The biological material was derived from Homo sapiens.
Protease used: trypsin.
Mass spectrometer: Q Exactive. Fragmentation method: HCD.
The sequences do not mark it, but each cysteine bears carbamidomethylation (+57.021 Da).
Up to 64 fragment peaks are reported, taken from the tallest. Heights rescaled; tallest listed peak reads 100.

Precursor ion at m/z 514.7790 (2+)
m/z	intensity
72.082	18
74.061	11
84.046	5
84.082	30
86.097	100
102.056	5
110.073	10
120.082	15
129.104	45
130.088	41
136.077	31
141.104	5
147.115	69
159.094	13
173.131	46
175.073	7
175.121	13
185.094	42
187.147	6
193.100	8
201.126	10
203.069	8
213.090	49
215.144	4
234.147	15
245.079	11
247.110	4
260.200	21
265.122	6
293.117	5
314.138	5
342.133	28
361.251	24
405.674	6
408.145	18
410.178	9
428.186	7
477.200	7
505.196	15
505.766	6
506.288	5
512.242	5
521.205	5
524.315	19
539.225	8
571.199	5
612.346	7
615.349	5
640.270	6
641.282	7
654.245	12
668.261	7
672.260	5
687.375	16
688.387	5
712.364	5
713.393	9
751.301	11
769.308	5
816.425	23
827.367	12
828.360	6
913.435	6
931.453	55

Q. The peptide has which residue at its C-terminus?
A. Lysine [K].

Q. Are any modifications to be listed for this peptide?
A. No modification to report.

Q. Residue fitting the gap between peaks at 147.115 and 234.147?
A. Spacing 87.032 -> serine (S), residue mass 87.032.

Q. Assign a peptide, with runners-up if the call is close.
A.
1) SDLTHQISK: 99%

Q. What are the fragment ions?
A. 74.061 imm(T), 84.046 imm(Q-NH3), 84.082 imm(K-NH3), 86.097 imm(L/I), 110.073 imm(H), 129.104 y1-H2O+, 130.088 y1-NH3+, 147.115 y1+, 175.073 a2+, 203.069 b2+, 234.147 y2+

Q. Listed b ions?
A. b2.